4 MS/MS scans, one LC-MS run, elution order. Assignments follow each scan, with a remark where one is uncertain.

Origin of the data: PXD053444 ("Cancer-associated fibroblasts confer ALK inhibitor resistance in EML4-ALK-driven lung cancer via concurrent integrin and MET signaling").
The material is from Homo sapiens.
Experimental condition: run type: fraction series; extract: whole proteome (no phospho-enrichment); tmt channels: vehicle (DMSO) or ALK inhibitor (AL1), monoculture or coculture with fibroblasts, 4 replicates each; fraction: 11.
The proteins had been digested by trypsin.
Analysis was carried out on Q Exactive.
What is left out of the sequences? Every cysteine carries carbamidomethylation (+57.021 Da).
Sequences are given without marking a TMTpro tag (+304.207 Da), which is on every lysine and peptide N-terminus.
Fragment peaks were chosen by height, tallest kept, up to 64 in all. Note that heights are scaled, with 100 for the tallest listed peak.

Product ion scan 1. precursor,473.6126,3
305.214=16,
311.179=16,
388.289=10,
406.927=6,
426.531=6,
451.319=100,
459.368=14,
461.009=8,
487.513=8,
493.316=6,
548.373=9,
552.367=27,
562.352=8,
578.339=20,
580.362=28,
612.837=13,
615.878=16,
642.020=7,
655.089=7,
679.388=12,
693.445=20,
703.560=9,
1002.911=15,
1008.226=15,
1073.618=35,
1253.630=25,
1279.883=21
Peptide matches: none found
Precursor neutral mass: 1417.816 Da

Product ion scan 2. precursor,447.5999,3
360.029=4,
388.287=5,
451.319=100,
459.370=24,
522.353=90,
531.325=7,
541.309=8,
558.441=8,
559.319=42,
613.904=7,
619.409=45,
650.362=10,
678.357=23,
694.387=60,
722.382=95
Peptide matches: {"ASMQPAK": 0.65, "something else": 0.35}
Precursor neutral mass: 1339.778 Da
Identified fragments: y1 451.319; y2 522.353; y3 619.409; a4 694.387; b4 722.382

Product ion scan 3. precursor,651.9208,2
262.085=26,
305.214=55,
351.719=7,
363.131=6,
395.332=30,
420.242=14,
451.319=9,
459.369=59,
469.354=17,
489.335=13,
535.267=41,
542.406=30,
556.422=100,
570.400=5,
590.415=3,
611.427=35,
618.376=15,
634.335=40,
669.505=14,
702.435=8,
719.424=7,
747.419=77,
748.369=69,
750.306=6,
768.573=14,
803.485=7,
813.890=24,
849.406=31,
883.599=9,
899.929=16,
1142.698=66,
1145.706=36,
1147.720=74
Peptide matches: none found
Precursor neutral mass: 1301.827 Da

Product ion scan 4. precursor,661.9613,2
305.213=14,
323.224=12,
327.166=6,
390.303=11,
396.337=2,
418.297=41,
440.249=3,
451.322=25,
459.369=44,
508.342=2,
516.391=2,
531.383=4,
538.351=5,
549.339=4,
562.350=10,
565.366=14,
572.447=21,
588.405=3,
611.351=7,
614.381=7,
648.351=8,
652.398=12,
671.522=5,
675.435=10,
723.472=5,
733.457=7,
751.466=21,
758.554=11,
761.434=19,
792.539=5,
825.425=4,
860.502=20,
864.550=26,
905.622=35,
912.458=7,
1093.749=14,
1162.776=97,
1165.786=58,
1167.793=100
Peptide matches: no confident match
Precursor neutral mass: 1321.908 Da